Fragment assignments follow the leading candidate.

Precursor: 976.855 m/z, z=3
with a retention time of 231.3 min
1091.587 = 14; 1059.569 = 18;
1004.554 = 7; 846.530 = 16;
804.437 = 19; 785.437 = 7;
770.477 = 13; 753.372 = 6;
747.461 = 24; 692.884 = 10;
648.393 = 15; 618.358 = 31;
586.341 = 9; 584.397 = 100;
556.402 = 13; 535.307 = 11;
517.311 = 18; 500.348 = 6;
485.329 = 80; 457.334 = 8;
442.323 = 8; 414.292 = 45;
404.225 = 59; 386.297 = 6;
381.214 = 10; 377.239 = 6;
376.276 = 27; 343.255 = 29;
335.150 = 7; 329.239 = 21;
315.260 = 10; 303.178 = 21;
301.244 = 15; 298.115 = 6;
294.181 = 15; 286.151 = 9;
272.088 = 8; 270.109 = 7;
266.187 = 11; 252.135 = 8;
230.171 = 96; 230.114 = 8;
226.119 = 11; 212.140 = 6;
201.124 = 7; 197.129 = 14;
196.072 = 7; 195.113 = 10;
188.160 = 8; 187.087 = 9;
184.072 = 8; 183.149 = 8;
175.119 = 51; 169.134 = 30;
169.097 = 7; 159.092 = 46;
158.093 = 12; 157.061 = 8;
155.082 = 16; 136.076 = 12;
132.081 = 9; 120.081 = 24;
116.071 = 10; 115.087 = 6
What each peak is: 175.119 is y1, 303.178 is y2, 404.225 is y3, 517.311 is y4, 618.358 is y5, 804.437 is y6, 1004.554 is y8, 1091.587 is y9, 692.884 is y12++, 343.255 is b1, 414.292 is b2, 485.329 is b3, 584.397 is b4, 770.477 is b5, 1059.569 is b8, 158.093 is y1-NH3, 286.151 is y2-NH3, 315.260 is a1, 386.297 is a2, 457.334 is a3, 556.402 is a4, 155.082 is internal-GP, 169.134 is internal-PV-CO, 195.113 is internal-PP, 197.129 is internal-PV, 201.124 is internal-SL, 230.114 is internal-TQ, 252.135 is internal-GPP, 294.181 is internal-PPV, 381.214 is internal-PPVS, 159.092 is immonium W, 230.171 is tag ion
Interpretation: (+229.16)-LAAVWSSDIGSGGGGPPVSSLWTLTQR
Certainty: confident, 99%
Mods: a TMT 6/10/11-plex tag on the N-terminus
Elemental formula: C128[13C]4H207N34[15N]O40
Calculated monoisotopic mass: 2927.5344 Da
Bonds covered: 15 of 26
Source protein: Uncharacterized protein (EHUX00137_LOCUS48566, R1DB74)
Protein positions: 20-46
Order taken from the database: S6-D8, I9-G15, P16-V18, S20-L21

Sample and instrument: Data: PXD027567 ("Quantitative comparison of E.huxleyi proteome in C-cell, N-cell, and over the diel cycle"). Organism of origin: Emiliania huxleyi. Enzyme: trypsin. Note that the data were acquired on Q Exactive HF with HCD fragmentation.